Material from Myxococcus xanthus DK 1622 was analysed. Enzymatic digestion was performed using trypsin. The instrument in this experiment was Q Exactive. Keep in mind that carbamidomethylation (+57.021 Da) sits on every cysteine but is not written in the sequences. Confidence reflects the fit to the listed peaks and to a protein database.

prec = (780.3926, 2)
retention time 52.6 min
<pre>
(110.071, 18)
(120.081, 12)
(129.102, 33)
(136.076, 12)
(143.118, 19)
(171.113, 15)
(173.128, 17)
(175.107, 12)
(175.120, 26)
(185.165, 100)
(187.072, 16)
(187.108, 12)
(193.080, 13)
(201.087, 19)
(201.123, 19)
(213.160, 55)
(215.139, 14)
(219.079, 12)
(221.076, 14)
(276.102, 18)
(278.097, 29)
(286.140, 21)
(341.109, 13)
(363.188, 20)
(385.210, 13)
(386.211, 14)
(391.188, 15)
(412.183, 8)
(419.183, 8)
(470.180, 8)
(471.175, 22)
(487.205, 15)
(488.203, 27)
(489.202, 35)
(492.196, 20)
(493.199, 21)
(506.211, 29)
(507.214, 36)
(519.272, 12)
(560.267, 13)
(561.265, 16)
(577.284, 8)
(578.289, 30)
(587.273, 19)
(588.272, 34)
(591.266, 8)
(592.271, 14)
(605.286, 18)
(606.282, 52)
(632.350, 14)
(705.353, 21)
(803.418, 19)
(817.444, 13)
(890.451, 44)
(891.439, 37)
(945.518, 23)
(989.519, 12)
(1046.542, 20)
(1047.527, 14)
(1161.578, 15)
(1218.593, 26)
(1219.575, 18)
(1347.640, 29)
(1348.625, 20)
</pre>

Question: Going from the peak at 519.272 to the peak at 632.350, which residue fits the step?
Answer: The difference is 113.078, which corresponds to leucine or isoleucine (L/I), residue mass 113.084.

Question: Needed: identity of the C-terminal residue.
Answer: The residue is arginine (R).

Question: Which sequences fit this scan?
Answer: VIEGN[+0.9840]GVSGNLCLAR
Estimated confidence: confident

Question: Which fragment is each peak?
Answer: y1 175.12, y4 519.27, y5 632.35, y7 803.42, y8 890.45, y9 989.52, y10 1046.54, y11 1161.58, y12 1218.59, y13 1347.64, b2 213.16, a2 185.17

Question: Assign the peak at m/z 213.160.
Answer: The peak at m/z 213.160 is b2: the first 2 residues (VI), charge 1+.

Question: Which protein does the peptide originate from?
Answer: Acetyl-coenzyme A synthetase (acsA, Q1D030), residues 454 to 468.